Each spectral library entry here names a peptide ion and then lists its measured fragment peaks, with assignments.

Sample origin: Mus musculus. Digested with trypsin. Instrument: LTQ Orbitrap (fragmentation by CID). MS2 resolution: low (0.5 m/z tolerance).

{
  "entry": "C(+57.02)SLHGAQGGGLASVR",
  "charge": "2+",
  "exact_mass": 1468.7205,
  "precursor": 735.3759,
  "mz_array": [343.3, 361.3, 432.4, 453.3, 470.4, 480.5, 498.3, 538.3, 547.0, 554.2, 555.4, 585.5, 588.8, 589.5, 594.4, 602.4, 604.9, 605.5, 607.6, 608.3, 611.9, 612.5, 620.4, 626.4, 639.5, 655.6, 659.4, 670.5, 671.4, 675.6, 682.1, 688.2, 689.6, 690.6, 691.3, 699.7, 703.6, 708.4, 714.6, 716.5, 717.6, 718.5, 719.5, 720.5, 722.8, 725.7, 726.7, 727.5, 754.5, 811.5, 827.2, 844.6, 845.6, 915.6, 916.7, 955.6, 972.6, 973.7, 974.7, 1038.6, 1093.4, 1109.7, 1110.5, 1295.7],
  "intensity_array": [3, 6, 3, 5, 9, 2, 11, 3, 3, 2, 41, 2, 3, 2, 4, 4, 3, 2, 3, 3, 8, 3, 12, 12, 2, 2, 3, 6, 4, 3, 3, 2, 3, 5, 3, 5, 3, 3, 3, 32, 35, 17, 5, 3, 3, 19, 100, 13, 9, 3, 2, 17, 4, 14, 2, 4, 58, 10, 3, 2, 2, 16, 2, 2],
  "assignment": ["", "", "y4", "", "a4", "", "b4", "", "", "", "b5 or y12^2", "y6-NH3", "", "", "", "y6", "", "", "", "b6-H2O", "y13^2", "", "", "b6", "", "y14^2", "y7", "", "", "", "", "", "", "", "", "", "", "", "", "y8", "", "", "", "", "", "", "p-H2O^2", "", "b7", "b8", "", "y9", "y9 13C", "y10", "y10 13C", "y11-NH3", "y11", "y11 13C", "", "b11", "", "y12 or b12", "", "b14"]
}
Probability correct: 90%

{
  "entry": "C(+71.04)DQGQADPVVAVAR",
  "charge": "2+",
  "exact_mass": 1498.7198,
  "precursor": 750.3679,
  "mz_array": [246.2, 345.5, 416.4, 417.3, 418.3, 512.4, 515.4, 516.5, 569.4, 585.4, 586.3, 597.0, 603.4, 604.3, 606.1, 617.5, 656.5, 657.4, 663.5, 674.2, 685.6, 686.6, 698.0, 700.9, 705.5, 706.2, 711.6, 712.6, 714.1, 715.0, 715.6, 719.7, 723.6, 724.4, 725.3, 727.7, 729.7, 731.6, 732.6, 733.5, 737.6, 738.7, 740.8, 741.6, 771.5, 772.5, 789.5, 790.5, 806.9, 826.6, 827.6, 854.6, 897.7, 898.7, 985.5, 1025.7, 1082.7, 1083.9, 1084.5, 1085.6, 1155.6, 1254.7, 1255.6, 1325.8],
  "intensity_array": [7, 16, 46, 8, 22, 15, 22, 7, 10, 8, 7, 15, 35, 9, 24, 9, 14, 9, 7, 24, 15, 12, 21, 10, 7, 9, 100, 32, 7, 7, 14, 7, 20, 75, 10, 8, 7, 32, 31, 22, 14, 9, 36, 58, 8, 11, 48, 14, 7, 73, 14, 20, 84, 28, 12, 12, 43, 10, 37, 14, 21, 14, 8, 9],
  "assignment": ["y2", "y3", "y4", "y4 13C", "b3", "", "y5", "y5 13C", "", "b5-H2O", "", "", "b5", "b5 13C", "y12^2", "", "b6-H2O", "", "y13^2", "", "", "", "", "", "", "", "y7", "y7 13C", "", "", "", "", "", "", "", "", "", "", "", "", "", "", "", "p-H2O^2", "b7-H2O", "b7-NH3", "b7", "b7 13C", "", "y8", "y8 13C", "", "y9", "y9 13C", "b9", "y10", "y11", "", "b10", "b10 13C", "b11", "b12", "b12 13C", "y13 or b13"]
}
Probability correct: 85%

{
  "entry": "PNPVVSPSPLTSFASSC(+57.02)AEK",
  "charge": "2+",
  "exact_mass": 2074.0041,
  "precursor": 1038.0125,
  "mz_array": [383.4, 391.4, 408.4, 490.3, 491.3, 507.3, 508.3, 577.3, 594.4, 595.5, 681.3, 741.4, 752.6, 778.6, 899.5, 915.7, 923.5, 924.2, 924.9, 931.3, 932.8, 933.6, 934.7, 954.3, 985.8, 986.5, 987.5, 988.6, 989.6, 996.7, 1002.8, 1005.5, 1009.4, 1017.1, 1019.4, 1020.4, 1021.4, 1023.2, 1025.6, 1064.0, 1083.1, 1089.5, 1090.7, 1297.7, 1298.7, 1299.8, 1377.3, 1385.6, 1394.7, 1420.8, 1463.8, 1481.7, 1482.8, 1483.7, 1484.7, 1550.8, 1551.8, 1568.8, 1569.8, 1570.8, 1571.9, 1667.8, 1668.9, 1669.9],
  "intensity_array": [3, 3, 2, 6, 3, 10, 3, 3, 8, 2, 4, 2, 2, 4, 2, 2, 3, 3, 3, 2, 69, 20, 2, 3, 100, 22, 5, 2, 4, 4, 3, 3, 3, 3, 4, 7, 4, 4, 4, 3, 2, 2, 2, 8, 5, 2, 2, 2, 3, 2, 2, 36, 27, 13, 2, 2, 2, 43, 35, 16, 3, 15, 8, 4],
  "assignment": ["", "", "b4", "", "", "b5 or y4", "", "", "b6 or y5", "", "y6", "y14^2", "", "b8", "y8", "", "", "", "", "", "y18^2", "", "", "", "", "", "", "b10", "y19^2", "", "", "", "", "", "", "", "", "", "", "", "", "b11", "", "y12", "y12 13C", "", "", "", "b14", "", "", "y14", "y14 13C", "", "", "", "", "y15", "y15 13C", "", "", "y16", "y16 13C", ""]
}
Probability correct: 99%

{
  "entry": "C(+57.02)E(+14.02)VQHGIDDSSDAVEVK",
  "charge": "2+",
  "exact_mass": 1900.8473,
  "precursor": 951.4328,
  "mz_array": [474.3, 545.3, 589.3, 668.4, 686.6, 690.4, 741.7, 777.5, 787.5, 800.2, 804.5, 810.6, 827.5, 828.7, 829.5, 834.6, 835.6, 836.7, 837.5, 838.5, 845.6, 846.5, 848.5, 888.5, 889.3, 898.7, 899.6, 915.4, 916.4, 923.7, 932.4, 933.7, 934.5, 935.3, 942.4, 1055.6, 1058.6, 1064.5, 1065.6, 1068.6, 1108.6, 1109.6, 1126.6, 1153.7, 1162.9, 1163.8, 1164.9, 1177.6, 1187.6, 1213.7, 1234.6, 1235.6, 1301.7, 1357.6, 1358.5, 1371.7, 1372.7, 1429.7, 1461.7, 1527.7, 1528.6, 1562.8, 1656.7, 1657.7],
  "intensity_array": [19, 23, 26, 39, 18, 23, 26, 64, 13, 28, 20, 15, 14, 33, 13, 38, 16, 36, 15, 28, 58, 19, 33, 74, 24, 20, 20, 16, 25, 17, 53, 78, 61, 30, 18, 22, 100, 29, 19, 38, 13, 15, 41, 14, 19, 49, 21, 15, 17, 14, 67, 33, 21, 26, 19, 42, 29, 16, 14, 16, 18, 27, 25, 24],
  "assignment": ["y4", "y5", "y11^2", "b5", "y13^2", "", "", "", "", "y15^2", "", "", "", "", "", "y8", "y8 13C", "", "", "b7", "", "", "", "", "", "", "", "", "", "", "", "", "", "", "p-H2O^2", "", "", "y10", "y10 13C", "b9", "", "", "", "", "", "", "", "y11", "", "", "y12", "y12 13C", "", "b12", "b12 13C", "y13", "y13 13C", "", "", "b14", "b14 13C", "", "b15", "b15 13C"]
}
Probability correct: 90%